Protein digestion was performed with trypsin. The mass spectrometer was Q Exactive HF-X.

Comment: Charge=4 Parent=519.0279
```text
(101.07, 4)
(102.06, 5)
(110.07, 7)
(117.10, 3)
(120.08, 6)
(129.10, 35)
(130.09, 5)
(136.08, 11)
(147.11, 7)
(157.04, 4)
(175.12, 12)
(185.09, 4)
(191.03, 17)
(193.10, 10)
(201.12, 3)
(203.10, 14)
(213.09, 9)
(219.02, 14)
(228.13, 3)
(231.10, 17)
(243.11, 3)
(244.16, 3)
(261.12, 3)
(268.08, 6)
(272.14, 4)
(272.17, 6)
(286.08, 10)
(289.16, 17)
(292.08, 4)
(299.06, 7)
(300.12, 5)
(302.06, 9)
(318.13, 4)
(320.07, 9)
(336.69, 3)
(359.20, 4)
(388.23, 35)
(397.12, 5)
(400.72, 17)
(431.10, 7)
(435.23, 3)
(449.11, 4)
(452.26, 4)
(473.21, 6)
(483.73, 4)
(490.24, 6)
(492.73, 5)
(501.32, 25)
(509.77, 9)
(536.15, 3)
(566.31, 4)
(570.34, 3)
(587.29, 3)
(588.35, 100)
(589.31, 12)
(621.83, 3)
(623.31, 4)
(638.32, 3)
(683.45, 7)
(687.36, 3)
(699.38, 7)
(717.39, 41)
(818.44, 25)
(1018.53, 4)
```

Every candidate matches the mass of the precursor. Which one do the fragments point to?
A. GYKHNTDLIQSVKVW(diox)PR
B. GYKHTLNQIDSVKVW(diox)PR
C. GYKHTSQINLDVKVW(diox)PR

B, i.e. GYKHTLNQIDSVKVW(diox)PR. Matching b and y ions: 7 for A, 11 for B and 7 for C.

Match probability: 90%
Peak labels: 175.12 -> y1, 272.17 -> y2, 490.24 -> y3, 589.31 -> y4, 359.20 -> y5++, 452.26 -> y7++, 1018.53 -> y8, 509.77 -> y8++, 566.31 -> y9++, 687.36 -> y11++, 587.29 -> b5, 473.21 -> y3-NH3, 621.83 -> y10-NH3++, 193.10 -> a2, 101.07 -> imm Q, 110.07 -> imm H, 136.08 -> imm Y